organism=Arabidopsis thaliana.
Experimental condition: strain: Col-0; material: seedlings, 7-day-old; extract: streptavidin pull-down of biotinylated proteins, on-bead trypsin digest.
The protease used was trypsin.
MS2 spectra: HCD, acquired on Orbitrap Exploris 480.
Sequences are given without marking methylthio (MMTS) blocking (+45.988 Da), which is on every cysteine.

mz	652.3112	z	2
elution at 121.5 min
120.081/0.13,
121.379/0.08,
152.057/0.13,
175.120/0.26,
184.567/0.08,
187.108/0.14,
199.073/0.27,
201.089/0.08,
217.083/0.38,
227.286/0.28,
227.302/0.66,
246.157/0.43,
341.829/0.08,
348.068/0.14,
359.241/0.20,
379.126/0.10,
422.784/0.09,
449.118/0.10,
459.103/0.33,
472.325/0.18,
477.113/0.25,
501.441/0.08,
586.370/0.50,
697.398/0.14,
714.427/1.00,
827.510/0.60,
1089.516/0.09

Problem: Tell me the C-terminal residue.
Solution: Arginine (R)

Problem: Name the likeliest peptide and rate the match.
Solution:
1. [Gln->pyro-Glu]-QCSEIQNLLAR (confidence 99%)

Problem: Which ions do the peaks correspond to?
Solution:
y1: 175.120
SE-H2O internal: 199.073
SE internal: 217.083
y2: 246.157
b3: 348.068
y3: 359.241
a4: 449.118
b4-H2O: 459.103
y4: 472.325
b4: 477.113
y5: 586.370
y6-NH3: 697.398
y6: 714.427
y7: 827.510

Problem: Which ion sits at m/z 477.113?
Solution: The ion observed at m/z 477.113 is b4. It represents the first 4 residues (QCSE), charge 1+.

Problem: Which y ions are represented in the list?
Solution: y1, y2, y3, y4, y5, y6 and y7.

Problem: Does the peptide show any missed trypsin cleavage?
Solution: Zero missed sites.